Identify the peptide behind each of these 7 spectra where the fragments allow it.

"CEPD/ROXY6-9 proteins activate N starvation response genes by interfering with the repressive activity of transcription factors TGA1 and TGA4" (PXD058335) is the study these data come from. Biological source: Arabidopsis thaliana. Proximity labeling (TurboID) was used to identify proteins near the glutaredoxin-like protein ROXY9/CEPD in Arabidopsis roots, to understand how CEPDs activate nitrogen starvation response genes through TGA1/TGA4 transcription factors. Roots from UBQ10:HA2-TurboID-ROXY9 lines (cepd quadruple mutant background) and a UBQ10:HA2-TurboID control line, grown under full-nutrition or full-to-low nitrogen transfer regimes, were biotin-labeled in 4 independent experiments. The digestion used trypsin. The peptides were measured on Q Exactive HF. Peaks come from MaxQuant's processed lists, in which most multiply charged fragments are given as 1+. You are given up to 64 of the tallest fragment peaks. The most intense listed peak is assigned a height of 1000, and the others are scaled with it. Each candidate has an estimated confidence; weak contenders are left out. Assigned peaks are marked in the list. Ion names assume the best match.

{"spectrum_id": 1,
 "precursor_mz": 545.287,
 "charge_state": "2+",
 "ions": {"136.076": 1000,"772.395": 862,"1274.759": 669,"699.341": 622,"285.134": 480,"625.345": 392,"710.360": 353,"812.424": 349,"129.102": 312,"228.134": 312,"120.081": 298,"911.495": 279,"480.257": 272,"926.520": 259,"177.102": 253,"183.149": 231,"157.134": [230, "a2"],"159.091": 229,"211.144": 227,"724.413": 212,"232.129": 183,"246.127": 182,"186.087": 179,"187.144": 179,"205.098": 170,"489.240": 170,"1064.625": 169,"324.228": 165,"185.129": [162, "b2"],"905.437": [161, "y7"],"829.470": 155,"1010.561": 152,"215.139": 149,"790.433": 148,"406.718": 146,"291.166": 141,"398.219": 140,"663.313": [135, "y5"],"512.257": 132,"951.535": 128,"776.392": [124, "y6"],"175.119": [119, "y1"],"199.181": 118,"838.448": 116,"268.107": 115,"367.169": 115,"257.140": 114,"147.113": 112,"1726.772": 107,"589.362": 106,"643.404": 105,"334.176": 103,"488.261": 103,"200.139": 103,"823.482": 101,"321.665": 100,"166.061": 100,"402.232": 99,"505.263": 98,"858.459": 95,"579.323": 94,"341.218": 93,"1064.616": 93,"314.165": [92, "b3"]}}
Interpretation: ALELVEEMR
Assignment confidence: 55%
Other possibilities: none

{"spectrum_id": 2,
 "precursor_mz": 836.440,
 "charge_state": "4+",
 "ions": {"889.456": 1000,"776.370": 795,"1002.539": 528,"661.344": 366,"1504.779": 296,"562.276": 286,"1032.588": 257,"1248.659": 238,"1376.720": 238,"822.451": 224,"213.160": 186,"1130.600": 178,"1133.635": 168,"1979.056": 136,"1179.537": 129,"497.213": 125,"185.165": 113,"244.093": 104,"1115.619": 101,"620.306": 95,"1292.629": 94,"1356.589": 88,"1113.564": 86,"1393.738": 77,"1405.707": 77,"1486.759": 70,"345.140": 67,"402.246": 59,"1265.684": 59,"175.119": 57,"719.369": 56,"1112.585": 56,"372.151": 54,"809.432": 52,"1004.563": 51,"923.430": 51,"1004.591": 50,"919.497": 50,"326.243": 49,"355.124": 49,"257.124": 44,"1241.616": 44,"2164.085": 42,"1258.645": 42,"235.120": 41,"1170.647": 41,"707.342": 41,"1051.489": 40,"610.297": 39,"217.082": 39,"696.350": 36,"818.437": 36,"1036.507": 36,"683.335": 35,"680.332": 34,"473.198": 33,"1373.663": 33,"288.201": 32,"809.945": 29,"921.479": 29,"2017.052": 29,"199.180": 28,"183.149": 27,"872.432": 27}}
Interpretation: no confident match

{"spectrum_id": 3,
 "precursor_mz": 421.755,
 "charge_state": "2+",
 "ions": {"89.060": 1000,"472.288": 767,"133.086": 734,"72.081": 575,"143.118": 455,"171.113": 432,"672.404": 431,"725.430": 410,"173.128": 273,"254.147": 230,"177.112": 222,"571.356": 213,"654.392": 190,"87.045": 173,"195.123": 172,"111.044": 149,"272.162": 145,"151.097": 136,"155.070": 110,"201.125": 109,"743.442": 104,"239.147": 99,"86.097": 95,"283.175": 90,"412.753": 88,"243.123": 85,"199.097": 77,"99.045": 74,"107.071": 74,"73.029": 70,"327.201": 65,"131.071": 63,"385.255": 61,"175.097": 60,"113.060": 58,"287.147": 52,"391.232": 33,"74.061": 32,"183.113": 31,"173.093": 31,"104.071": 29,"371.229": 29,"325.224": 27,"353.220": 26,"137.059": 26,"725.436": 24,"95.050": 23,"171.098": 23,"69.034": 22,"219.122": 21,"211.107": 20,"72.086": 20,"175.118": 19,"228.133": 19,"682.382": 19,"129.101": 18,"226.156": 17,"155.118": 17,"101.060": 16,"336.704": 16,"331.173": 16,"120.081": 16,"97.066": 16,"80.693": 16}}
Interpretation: no peptide assigned

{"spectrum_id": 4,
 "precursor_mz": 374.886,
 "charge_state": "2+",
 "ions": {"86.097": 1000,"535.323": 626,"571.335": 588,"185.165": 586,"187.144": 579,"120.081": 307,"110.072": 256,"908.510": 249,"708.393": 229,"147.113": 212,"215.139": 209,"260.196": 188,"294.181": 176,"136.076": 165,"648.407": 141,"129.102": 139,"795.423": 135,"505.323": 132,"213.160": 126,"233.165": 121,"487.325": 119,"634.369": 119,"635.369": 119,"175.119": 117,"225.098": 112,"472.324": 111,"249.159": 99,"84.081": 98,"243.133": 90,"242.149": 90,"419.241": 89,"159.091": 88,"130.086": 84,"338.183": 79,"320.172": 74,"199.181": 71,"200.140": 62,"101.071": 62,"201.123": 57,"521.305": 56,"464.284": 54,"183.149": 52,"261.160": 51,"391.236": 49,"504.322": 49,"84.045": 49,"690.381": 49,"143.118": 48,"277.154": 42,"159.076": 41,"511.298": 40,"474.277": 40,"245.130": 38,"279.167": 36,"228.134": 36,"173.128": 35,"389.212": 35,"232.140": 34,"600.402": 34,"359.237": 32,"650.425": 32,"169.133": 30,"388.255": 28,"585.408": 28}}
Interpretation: unassigned

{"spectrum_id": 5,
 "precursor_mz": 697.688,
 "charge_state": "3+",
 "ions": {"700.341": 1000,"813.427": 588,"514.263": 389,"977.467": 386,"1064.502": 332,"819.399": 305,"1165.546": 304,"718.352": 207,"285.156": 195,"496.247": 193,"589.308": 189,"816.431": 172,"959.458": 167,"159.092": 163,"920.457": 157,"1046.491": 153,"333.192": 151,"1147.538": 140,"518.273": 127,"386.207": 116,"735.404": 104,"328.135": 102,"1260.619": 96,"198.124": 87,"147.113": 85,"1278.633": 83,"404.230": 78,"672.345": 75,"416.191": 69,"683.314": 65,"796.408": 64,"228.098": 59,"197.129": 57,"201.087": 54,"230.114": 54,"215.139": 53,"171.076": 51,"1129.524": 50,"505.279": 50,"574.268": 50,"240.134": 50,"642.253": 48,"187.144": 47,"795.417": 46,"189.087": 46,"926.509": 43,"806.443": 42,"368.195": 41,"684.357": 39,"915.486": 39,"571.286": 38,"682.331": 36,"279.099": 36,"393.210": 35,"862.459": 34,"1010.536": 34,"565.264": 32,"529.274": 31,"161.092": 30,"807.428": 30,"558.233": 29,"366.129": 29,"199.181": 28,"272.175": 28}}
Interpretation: unidentified

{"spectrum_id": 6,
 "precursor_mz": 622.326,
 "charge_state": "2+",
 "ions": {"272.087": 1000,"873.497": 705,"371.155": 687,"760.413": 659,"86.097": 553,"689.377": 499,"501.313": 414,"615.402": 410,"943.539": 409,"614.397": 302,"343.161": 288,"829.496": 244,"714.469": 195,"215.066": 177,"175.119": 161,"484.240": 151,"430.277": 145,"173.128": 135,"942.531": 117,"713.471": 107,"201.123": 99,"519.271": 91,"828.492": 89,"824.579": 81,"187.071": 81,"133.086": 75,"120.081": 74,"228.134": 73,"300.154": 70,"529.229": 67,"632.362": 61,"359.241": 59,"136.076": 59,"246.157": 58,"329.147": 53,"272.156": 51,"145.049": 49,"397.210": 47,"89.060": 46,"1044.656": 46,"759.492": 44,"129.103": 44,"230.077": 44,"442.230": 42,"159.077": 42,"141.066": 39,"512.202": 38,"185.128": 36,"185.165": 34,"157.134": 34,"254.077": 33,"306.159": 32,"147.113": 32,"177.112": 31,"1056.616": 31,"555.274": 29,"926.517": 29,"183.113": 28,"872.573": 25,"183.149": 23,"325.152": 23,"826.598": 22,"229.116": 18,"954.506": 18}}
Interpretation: unassigned

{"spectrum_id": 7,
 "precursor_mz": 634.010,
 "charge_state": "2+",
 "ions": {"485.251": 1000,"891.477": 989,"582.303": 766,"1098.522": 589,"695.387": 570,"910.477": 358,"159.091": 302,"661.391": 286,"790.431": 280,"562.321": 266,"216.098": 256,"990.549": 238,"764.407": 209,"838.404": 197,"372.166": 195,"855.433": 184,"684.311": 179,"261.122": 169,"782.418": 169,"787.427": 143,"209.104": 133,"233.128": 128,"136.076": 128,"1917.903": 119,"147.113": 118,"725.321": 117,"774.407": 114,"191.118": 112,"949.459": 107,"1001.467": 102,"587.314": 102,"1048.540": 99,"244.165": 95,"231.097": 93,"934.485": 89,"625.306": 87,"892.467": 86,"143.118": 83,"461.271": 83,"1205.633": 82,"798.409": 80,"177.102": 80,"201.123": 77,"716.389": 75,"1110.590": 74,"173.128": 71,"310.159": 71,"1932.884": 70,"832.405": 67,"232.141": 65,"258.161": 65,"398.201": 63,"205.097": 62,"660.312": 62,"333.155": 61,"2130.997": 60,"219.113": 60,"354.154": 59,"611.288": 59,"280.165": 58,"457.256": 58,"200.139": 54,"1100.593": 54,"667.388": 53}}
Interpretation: none found